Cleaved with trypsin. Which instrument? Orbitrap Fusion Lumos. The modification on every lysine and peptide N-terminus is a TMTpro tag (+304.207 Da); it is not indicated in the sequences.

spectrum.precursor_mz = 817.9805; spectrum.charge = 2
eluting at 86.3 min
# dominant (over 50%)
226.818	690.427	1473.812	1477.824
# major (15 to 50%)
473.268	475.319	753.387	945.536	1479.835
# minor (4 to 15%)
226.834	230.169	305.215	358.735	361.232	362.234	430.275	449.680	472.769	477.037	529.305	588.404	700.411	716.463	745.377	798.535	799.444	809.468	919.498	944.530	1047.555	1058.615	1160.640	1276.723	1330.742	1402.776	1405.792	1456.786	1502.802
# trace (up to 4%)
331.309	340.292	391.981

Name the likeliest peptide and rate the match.
GLLQNDLFAIAR
Probability correct: 99%
Other candidates: nothing close

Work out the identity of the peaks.
y(6) = 690.427; b(6) = 945.536; b(2) = 475.319; y(9) = 1047.555; y(10) = 1160.640; b(3) = 588.404; b(1) = 362.234; b(9) = 1276.723; b(4) = 716.463; precursor-NH3++ = 809.468; b(7) = 1058.615; y(8) = 919.498; y(4) = 430.275; intact tag = 305.215

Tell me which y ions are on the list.
y4, y6, y8, y9 and y10.